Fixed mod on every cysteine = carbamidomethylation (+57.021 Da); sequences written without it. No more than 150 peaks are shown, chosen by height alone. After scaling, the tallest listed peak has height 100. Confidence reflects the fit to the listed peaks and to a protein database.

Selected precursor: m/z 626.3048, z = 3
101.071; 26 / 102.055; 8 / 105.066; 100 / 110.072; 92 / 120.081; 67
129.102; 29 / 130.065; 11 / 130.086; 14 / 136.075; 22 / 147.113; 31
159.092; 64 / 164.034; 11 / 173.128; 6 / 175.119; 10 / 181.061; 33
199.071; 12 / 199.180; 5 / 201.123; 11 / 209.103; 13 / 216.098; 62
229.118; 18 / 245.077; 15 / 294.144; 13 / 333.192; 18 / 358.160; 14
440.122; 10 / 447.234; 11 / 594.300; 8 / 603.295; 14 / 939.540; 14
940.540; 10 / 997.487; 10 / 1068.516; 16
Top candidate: SQLDEVHAFQQFNWK (prob. 99%)
Formula: C86H121N23O25
Precursor error: +1.2 ppm
Intensity explained: 69%
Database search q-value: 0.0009
Protein match: Spectrin alpha chain, erythrocytic 1 (Spta1, D4A678)
Species: Rattus norvegicus
Order taken from the database: S1-Q2, L3-V6, F9-Q11
Identified fragments:
immonium Q 101.071
immonium E 102.055
immonium H 110.072
immonium F 120.081
y1-H2O 129.102
y1-NH3 130.086
y1 147.113
immonium W 159.092
b2-NH3 199.071
LD-CO internal 201.123
HA internal 209.103
b2 216.098
LD internal 229.118
DE internal 245.077
y2 333.192
LDE internal 358.160
y3 447.234
y4 594.300
y9^2 603.295
y7 997.487
y8 1068.516

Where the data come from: The biological source of the sample is Rattus norvegicus. Conditions of this sample: method: nanoLC-MS/MS, data-dependent acquisition, label-free. For digestion, trypsin was used.